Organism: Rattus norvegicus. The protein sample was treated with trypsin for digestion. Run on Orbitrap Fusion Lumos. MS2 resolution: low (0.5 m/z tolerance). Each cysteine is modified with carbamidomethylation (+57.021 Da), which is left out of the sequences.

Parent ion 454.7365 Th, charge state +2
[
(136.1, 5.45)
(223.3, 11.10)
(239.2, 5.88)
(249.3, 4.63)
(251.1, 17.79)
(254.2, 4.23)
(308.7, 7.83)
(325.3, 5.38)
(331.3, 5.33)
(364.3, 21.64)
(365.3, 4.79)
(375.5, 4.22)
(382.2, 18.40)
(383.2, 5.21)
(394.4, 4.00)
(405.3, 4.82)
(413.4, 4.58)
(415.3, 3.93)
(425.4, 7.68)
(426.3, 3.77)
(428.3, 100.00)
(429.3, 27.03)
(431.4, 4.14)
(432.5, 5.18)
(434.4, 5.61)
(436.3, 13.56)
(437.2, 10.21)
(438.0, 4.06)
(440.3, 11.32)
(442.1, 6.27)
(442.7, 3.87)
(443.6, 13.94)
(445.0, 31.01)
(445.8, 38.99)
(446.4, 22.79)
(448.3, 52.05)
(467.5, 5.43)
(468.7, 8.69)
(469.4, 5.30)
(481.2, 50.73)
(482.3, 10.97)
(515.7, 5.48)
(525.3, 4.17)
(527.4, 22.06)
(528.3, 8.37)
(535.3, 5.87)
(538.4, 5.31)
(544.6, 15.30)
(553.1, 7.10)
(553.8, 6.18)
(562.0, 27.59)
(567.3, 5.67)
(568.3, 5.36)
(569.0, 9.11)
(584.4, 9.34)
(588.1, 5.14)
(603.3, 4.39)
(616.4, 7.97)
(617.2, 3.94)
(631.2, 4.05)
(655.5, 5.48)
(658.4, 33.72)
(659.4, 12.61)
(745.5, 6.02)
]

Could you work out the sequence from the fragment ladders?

Precursor record: m/z 454.7365 | charge 2+ | neutral mass 907.458 Da.

The y series is read from the C-terminus and starts from water plus a proton (19.018):
y? 331.3: +312.3 = possibly R + R
y? 428.3: +97.0 = P
y? 527.4: +99.1 = V
y? 658.4: +131.0 = M
y? 745.5: +87.1 = S
Gap from the last y ion to MH+: 163.0 = Y

b ladder from the N-terminus, baseline proton = 1.007:
b2 251.1: +250.1 = a gap that could be H + L/I, or S + Y
b3 382.2: +131.1 = M
b4 481.2: +99.0 = V

These steps get as far as YSMVP<gap 312.3>, leaving the gaps open.

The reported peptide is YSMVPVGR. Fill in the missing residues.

312.3 Da is VGR, whose residues add up to 312.191.
The whole peptide comes to 907.459 Da, against 907.458 measured.

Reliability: 0.99
Ions assigned:
331.3 y3
428.3 y4
527.4 y5
658.4 y6
745.5 y7
251.1 b2
382.2 b3
481.2 b4
364.3 b3-H2O or y7-H2O++
445.8 precursor-H2O++
383.2 b3 isotope
429.3 y4 isotope
482.3 b4 isotope
528.3 y5 isotope